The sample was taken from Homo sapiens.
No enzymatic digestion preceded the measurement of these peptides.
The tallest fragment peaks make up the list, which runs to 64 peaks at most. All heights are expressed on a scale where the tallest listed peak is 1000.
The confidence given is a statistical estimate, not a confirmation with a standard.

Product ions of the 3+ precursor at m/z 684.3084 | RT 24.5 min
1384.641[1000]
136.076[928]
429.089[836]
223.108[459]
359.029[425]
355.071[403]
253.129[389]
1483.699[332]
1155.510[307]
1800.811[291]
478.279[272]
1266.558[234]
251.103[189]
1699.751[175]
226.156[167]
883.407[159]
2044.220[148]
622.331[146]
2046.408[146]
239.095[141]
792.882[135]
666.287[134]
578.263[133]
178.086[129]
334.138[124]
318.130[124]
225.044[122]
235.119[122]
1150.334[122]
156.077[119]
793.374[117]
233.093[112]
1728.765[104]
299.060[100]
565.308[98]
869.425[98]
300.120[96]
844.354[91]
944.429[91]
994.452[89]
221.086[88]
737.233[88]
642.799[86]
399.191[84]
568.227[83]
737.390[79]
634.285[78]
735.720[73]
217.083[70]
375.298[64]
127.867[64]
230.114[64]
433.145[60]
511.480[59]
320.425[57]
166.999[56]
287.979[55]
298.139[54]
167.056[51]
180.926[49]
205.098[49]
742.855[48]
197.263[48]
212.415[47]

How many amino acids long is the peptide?
The peptide is 19 residues long.

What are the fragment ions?
immonium Y at 136.076, y1 at 156.077, TD internal at 217.083, a2 at 223.108, PK internal at 226.156, TQ internal at 230.114, b2-H2O at 233.093, y2-H2O at 235.119, b2 at 251.103, y2 at 253.129, TDT-H2O internal at 300.120, TDT internal at 318.130, b3-H2O at 334.138, y4 at 478.279, y5 at 565.308, b5 at 568.227, y11++ at 578.263, y6 at 622.331, y15++ at 792.882, y8 at 883.407, y18++ at 944.429, y9-NH3 at 994.452, y11 at 1155.510, y12-NH3 at 1266.558, y13 at 1384.641, y14 at 1483.699, y16 at 1699.751, y17 at 1800.811

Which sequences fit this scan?
1) YSTDTVTQGSQM[Oxidation]NGSPKPH: 0.99

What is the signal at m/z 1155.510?
m/z 1155.510, ion y11, the last 11 residues (GSQMNGSPKPH), charge 1+.

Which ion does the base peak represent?
It is y13 at m/z 1384.641: the last 13 residues (TQGSQMNGSPKPH), charge 1+.

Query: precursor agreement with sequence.
theoretical_mz=684.3093; error=-1.4 ppm.

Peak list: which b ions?
b2 and b5.